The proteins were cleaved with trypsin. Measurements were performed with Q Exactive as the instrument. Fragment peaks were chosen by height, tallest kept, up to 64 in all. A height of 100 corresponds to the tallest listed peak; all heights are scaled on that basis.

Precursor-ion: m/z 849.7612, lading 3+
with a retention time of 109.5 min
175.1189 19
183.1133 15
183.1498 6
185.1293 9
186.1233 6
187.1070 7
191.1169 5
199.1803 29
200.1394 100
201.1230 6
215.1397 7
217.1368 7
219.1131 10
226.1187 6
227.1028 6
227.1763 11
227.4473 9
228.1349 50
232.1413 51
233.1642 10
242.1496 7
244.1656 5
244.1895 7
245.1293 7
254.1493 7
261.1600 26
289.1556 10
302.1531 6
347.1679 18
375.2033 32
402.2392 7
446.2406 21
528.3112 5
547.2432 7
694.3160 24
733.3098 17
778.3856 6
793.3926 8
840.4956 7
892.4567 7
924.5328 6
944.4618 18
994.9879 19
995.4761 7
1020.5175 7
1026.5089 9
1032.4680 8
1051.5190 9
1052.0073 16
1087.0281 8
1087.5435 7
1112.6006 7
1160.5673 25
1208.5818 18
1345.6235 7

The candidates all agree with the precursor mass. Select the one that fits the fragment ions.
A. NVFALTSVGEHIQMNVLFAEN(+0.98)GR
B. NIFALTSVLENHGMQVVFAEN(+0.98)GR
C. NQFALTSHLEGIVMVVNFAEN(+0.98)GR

Best fit: B
b and y ion matches: 6 for A, 18 for B and 5 for C.

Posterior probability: 99%
Peaks accounted for:
- a2, 200.14
- y2, 232.14
- b2, 228.13
- b3, 375.20
- internal IF, 261.16
- y21++, 1160.57
- y6, 694.32
- b4, 446.24
- y1, 175.12
- y18++, 994.99
- y3, 347.17
- y11, 1208.58
- y17++, 944.46
- internal FA, 219.11
- internal IF-CO, 233.16
- internal AL, 185.13
- y19++, 1051.52
- y20++, 1087.03
- y7, 793.39
- y8, 892.46
- internal SV, 187.11
- internal LT, 215.14
- y12, 1345.62
- y9, 1020.52
- y5, 547.24
- internal FA-CO, 191.12